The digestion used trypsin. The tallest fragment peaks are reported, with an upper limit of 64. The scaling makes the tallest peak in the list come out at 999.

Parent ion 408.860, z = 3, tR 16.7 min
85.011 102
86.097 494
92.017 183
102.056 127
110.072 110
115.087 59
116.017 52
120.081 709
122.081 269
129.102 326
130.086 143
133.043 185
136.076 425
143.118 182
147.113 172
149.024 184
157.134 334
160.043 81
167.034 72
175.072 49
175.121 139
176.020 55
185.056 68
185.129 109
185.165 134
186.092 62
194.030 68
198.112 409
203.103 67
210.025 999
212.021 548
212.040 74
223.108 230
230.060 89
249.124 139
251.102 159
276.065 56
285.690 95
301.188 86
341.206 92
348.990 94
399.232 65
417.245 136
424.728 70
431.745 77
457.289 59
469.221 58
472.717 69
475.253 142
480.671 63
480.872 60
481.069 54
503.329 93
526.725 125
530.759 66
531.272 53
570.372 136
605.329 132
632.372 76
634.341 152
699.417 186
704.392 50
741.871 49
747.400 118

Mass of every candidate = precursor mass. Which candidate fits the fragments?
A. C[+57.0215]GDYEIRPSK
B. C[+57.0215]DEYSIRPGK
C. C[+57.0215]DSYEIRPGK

Which one? C, C[+57.0215]DSYEIRPGK.

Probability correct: 0.99
Annotation:
ion	m/z
Imm-L/I	86.097
Imm-Y	136.076
y1-H2O	129.102
y6	699.417
a1	133.043
y1	147.113
y1-NH3	130.086
y8++	475.253
y5	570.372
Imm-E	102.056
y5++	285.690
y6-H2O++	341.206
y3	301.188
y7++	431.745
y4	457.289
b2	276.065